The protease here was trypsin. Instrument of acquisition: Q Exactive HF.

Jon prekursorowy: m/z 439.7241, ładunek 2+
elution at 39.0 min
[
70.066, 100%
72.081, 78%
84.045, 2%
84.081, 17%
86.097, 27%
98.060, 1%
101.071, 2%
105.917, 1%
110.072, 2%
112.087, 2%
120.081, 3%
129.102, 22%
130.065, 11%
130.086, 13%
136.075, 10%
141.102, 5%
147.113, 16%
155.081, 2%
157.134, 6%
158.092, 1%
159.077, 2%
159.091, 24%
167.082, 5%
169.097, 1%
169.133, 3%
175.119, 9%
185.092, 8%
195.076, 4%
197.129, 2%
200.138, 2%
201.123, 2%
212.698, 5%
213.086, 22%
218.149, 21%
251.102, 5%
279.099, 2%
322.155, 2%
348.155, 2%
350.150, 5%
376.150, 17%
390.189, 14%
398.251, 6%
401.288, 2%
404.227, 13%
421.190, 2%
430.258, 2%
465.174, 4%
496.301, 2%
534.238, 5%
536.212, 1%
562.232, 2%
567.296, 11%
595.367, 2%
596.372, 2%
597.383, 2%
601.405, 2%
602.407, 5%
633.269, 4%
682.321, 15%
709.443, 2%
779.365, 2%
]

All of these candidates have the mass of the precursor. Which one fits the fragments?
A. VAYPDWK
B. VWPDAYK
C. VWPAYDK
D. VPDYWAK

Select D (VPDYWAK).

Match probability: 99%
Fragment assignments:
ion	m/z
imm. P	70.07
imm. V	72.08
imm. K-NH3	84.08
y1-H2O	129.10
y1-NH3	130.09
imm. Y	136.08
y1	147.11
imm. W	159.09
a2	169.13
int PD-CO	185.09
b2	197.13
y2-H2O	200.14
y2-NH3	201.12
int PD	213.09
y2	218.15
int DY-CO	251.10
int DY	279.10
int YW-CO	322.16
int YW	350.15
int PDY	376.15
y6(2+)	390.19
y3	404.23
int YWA	421.19
int DYW	465.17
int DYWA	536.21
int PDYW	562.23
y4	567.30
int PDYWA	633.27
y5	682.32
y6	779.37